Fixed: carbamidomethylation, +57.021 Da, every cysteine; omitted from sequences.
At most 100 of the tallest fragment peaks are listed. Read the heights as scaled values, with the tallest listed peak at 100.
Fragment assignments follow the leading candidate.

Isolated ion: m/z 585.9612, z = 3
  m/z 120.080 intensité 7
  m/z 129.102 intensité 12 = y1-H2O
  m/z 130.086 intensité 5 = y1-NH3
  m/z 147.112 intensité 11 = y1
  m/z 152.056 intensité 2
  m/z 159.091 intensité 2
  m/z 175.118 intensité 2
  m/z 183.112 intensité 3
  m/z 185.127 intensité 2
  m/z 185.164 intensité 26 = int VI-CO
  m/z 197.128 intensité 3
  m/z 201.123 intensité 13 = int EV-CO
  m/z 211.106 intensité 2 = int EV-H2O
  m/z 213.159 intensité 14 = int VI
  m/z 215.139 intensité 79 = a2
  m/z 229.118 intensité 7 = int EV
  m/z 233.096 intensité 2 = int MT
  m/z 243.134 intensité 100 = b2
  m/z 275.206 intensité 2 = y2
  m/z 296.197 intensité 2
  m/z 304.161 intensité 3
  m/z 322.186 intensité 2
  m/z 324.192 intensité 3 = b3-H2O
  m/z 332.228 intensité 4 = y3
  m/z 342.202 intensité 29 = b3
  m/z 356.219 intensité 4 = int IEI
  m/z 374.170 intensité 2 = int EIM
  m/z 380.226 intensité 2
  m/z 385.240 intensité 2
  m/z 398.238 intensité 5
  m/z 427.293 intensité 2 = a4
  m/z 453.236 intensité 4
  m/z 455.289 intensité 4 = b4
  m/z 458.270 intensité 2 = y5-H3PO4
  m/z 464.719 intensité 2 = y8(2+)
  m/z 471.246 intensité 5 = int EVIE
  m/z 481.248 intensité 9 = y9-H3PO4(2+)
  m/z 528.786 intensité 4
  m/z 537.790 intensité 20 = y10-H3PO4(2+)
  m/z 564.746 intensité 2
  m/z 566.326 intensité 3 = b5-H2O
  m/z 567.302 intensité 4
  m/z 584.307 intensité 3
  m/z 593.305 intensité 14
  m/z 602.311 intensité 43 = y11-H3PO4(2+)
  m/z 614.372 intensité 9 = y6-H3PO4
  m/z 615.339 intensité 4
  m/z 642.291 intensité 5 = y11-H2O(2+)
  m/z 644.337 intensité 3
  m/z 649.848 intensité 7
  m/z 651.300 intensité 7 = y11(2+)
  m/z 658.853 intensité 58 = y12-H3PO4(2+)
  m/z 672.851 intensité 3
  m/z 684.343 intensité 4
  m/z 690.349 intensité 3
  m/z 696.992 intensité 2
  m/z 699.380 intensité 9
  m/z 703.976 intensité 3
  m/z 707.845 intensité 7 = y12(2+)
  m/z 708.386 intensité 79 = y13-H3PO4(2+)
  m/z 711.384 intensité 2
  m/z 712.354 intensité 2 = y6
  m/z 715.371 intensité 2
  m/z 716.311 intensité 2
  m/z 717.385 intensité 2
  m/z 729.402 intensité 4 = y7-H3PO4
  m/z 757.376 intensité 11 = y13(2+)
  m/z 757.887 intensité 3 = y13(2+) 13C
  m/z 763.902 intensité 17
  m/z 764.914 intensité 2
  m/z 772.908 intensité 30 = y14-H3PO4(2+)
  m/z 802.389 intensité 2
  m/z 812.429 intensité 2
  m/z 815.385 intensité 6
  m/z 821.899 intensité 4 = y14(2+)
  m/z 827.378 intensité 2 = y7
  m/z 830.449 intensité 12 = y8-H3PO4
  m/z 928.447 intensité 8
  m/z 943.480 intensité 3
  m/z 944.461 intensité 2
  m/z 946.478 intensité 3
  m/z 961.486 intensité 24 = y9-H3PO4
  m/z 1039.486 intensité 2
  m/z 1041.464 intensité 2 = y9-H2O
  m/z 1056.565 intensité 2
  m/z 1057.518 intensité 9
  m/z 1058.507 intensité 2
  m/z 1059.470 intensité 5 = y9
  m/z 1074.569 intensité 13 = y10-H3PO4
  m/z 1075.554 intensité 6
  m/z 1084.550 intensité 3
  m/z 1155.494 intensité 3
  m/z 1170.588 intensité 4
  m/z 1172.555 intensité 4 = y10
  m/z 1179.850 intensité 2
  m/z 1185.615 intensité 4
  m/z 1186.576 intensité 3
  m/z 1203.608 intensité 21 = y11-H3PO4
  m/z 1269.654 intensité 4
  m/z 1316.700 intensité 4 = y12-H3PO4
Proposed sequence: IEVIEIMTDRGS[Phospho]GKK - 0.99
PTMs: phosphorylation on S12 | Error: -1.1 ppm | Explained intensity: 78%

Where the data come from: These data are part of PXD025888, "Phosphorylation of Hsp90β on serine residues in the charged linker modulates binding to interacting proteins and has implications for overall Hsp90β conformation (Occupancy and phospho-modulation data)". Species of origin: Homo sapiens. Measurements were performed with Orbitrap Fusion as the instrument.